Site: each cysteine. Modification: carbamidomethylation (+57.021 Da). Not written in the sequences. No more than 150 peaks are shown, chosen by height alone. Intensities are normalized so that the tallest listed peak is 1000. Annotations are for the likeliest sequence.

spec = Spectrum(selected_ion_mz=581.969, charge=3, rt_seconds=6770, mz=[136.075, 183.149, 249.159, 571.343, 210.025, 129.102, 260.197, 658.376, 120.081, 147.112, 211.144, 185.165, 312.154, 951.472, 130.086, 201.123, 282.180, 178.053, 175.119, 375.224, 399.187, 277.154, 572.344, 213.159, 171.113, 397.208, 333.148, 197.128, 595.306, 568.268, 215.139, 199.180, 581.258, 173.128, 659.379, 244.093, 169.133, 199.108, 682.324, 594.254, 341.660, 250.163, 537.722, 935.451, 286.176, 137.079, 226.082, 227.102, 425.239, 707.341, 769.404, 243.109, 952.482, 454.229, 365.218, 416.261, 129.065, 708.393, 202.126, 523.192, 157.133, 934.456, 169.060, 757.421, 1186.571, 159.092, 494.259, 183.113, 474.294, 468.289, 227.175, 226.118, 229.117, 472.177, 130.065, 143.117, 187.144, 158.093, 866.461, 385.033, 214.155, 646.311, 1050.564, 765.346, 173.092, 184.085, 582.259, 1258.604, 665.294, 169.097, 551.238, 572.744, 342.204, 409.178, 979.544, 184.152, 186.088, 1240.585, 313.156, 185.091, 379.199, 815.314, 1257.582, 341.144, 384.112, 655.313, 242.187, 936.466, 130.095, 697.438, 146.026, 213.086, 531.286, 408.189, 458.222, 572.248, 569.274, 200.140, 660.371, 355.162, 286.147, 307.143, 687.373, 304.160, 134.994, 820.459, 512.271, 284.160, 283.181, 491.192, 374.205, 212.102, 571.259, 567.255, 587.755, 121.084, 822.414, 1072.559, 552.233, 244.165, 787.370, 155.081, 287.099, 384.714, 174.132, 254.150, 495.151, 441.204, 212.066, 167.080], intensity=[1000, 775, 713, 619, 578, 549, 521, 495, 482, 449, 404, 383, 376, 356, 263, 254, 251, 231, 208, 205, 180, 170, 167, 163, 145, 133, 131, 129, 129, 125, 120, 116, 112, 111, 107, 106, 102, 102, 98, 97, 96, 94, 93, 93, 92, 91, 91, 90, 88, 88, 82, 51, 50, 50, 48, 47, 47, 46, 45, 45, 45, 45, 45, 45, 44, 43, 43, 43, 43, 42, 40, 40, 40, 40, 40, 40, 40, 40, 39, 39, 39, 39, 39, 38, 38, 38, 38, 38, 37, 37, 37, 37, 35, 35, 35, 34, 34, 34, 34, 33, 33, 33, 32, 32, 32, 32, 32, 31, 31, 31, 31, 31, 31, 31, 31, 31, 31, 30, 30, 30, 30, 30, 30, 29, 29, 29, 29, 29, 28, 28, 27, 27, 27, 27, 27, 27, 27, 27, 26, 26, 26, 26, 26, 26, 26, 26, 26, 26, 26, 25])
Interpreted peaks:
136.08,Y immonium
249.16,a2
571.34,y5
129.10,y1-H2O
260.20,y2
658.38,y6
147.11,y1
312.15,int. PVD
130.09,y1-NH3
282.18,int. PIA
375.22,y3
399.19,int. SPVD
277.15,b2
572.34,y5 M+1
397.21,int. PIAN[Deamidated]
568.27,int. PIAN[Deamidated]GN
659.38,y6 M+1
244.09,int. AN[Deamidated]G
250.16,a2 M+1
286.18,y5^2+
137.08,Y immonium M+1
425.24,int. PVDI
769.40,y7-NH3
454.23,int. PIAN[Deamidated]G
1186.57,y11
474.29,y4
1240.59,y12-NH3
313.16,int. PVD M+1
242.19,y2-H2O
569.27,int. PIAN[Deamidated]GN M+1
284.16,int. SPV
283.18,int. PIA M+1
374.21,b3
287.10,int. N[Deamidated]GN
384.71,y7-H2O^2+
Interpretation: LYPIAN[Deamidated]GNNQSPVDIK
Chance of being right: 65%
Other candidates: LYPIANGN[Deamidated]NQSPVDIK [15%]; LYPIANGNN[Deamidated]QSPVDIK [10%]; LYPIANGNNQ[Deamidated]SPVDIK [5%]
Same sequence; the site is what is uncertain.
Protein match: Carbonic anhydrase 1 (CA1, P00915) | Residues: 20-35 | Protein's organism: Homo sapiens | Neutral mass: 1742.885 Da

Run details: The biological source of the sample is Homo sapiens. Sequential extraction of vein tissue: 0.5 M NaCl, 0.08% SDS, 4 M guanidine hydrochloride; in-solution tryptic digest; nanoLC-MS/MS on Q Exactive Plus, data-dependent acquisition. Recorded for this sample: material: saphenous vein tissue; clinical group: varicose vein; extract: 0.5 M NaCl extract. Proteins were cut into peptides with trypsin. Fragmentation mode: HCD.